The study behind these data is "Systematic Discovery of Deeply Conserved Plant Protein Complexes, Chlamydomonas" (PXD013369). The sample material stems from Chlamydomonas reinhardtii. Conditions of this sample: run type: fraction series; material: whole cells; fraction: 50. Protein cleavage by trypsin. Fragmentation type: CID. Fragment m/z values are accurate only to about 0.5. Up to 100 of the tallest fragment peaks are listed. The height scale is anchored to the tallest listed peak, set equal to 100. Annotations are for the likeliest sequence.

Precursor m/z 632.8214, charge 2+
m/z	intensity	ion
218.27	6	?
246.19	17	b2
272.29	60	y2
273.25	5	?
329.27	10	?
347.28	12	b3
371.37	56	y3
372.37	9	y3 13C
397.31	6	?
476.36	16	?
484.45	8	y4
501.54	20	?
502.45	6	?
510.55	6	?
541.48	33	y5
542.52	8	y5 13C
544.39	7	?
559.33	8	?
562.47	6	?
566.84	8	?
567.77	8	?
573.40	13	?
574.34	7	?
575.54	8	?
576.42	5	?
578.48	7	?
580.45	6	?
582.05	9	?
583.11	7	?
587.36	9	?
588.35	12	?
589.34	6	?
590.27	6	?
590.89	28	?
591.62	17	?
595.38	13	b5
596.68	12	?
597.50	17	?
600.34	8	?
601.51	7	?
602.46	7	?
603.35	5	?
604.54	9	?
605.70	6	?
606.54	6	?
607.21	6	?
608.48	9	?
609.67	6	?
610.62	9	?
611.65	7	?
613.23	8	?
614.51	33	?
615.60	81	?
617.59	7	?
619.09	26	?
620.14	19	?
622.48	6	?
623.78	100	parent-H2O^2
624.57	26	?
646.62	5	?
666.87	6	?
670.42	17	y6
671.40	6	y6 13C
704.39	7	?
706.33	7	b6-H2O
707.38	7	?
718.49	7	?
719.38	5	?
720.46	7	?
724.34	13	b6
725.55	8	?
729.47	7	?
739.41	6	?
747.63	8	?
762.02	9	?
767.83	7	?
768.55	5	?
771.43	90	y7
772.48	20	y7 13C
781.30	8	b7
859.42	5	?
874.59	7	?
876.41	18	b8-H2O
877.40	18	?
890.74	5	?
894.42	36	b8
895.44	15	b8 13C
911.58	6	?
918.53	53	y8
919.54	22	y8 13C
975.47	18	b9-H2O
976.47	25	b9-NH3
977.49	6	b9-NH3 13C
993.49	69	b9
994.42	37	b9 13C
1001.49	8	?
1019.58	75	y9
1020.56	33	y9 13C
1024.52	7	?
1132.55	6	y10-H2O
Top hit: NMTFTEGLVPR 99%
Mods: none; Formula: C55H89N15O17S; Mass error: +0.1 ppm; Share of listed intensity explained: 55%; Bonds covered: 8 of 10; Protein: Glucosamine/galactosamine-6-phosphate isomerase domain-containing protein (CHLRE_08g370650v5, A0A2K3DH97); Protein positions: 204-214; Observed mass: 1263.628 Da; Order not shown by the fragments: N1-M2, P10-R11